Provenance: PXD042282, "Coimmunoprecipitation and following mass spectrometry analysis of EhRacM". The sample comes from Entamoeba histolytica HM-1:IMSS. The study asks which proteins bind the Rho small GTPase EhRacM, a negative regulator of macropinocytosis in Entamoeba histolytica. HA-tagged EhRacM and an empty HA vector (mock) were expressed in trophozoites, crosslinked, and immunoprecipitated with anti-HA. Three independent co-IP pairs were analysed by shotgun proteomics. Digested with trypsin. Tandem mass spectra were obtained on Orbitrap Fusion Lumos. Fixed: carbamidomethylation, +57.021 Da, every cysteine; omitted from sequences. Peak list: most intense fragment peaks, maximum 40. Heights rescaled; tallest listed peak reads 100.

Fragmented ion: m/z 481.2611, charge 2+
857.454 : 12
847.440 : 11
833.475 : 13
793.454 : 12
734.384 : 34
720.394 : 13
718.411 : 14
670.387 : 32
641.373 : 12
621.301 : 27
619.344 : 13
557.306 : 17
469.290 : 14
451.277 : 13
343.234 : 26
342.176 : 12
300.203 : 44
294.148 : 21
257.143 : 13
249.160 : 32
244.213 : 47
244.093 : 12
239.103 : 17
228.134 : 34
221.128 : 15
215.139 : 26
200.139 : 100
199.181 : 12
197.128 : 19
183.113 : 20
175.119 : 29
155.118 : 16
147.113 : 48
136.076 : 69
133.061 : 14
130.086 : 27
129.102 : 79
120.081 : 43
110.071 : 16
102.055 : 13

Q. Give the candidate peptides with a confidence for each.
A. NLINNVM[+15.9949]K [0.99]

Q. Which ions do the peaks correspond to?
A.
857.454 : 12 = unassigned
847.440 : 11 = unassigned
833.475 : 13 = unassigned
793.454 : 12 = unassigned
734.384 : 34 = y6
720.394 : 13 = unassigned
718.411 : 14 = unassigned
670.387 : 32 = y6-CH4SO
641.373 : 12 = unassigned
621.301 : 27 = y5
619.344 : 13 = unassigned
557.306 : 17 = y5-CH4SO
469.290 : 14 = unassigned
451.277 : 13 = unassigned
343.234 : 26 = unassigned
342.176 : 12 = INN internal
300.203 : 44 = unassigned
294.148 : 21 = y2
257.143 : 13 = unassigned
249.160 : 32 = unassigned
244.213 : 47 = unassigned
244.093 : 12 = unassigned
239.103 : 17 = unassigned
228.134 : 34 = b2
221.128 : 15 = unassigned
215.139 : 26 = unassigned
200.139 : 100 = a2
199.181 : 12 = unassigned
197.128 : 19 = unassigned
183.113 : 20 = unassigned
175.119 : 29 = unassigned
155.118 : 16 = unassigned
147.113 : 48 = y1
136.076 : 69 = unassigned
133.061 : 14 = unassigned
130.086 : 27 = y1-NH3
129.102 : 79 = y1-H2O
120.081 : 43 = unassigned
110.071 : 16 = unassigned
102.055 : 13 = unassigned

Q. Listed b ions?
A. b2.

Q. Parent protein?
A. Uncharacterized protein (EHI_015230, C4M0W1), residues 343 to 350.

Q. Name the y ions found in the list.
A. y1, y2, y5 and y6.

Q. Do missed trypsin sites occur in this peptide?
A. Missed sites: 0.